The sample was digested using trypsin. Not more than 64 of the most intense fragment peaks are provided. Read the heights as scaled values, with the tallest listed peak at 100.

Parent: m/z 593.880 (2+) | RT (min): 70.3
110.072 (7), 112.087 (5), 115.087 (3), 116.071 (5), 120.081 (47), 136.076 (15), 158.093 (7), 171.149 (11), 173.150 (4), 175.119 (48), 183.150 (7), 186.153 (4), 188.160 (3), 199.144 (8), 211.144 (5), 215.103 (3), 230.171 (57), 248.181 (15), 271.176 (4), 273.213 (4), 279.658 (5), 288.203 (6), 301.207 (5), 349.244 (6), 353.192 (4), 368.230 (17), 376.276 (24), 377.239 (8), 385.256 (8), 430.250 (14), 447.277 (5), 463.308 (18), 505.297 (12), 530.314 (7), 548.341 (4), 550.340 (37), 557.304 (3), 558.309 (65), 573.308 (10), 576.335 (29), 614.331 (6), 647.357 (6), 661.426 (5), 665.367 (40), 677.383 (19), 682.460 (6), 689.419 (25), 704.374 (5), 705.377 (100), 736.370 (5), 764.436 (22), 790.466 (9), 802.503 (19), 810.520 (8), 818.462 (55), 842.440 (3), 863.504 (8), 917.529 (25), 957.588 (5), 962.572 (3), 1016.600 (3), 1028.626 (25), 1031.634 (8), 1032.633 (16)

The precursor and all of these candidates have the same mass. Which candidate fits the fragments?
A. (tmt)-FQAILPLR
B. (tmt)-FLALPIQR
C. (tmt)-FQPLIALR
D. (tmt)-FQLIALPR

The peptide is (tmt)-FQAILPLR (A).

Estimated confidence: 99%
Peak identities: y1 +R (175.119), y2 +L (288.203), y3 +P (385.256), y6 +AIL (682.460), y7 +Q (810.520), b1 +(tmt)-F (377.239), b2 +Q (505.297), b3 +A (576.335), b4 +I (689.419), b5 +L (802.503), y1-17 (158.093), y2-17 (271.176), y3-17 (368.230), a1 (349.244), a3 (548.341), a4 (661.426), imm(R-17) (112.087), imm(F) (120.081), whole tag (230.171)
Probable co-eluting peptide: (tmt)-AEQFIVVVDSSK(tmt), charge 3, m/z 594.01; its peaks: y1 (376.276), b2 (430.250), y2 (463.308), y3 (550.340), b3 (558.309), y4 (665.367), b4 (705.377), y5 (764.436), b5 (818.462), y6 (863.504), b6 (917.529), y7 (962.572), b7 (1016.600)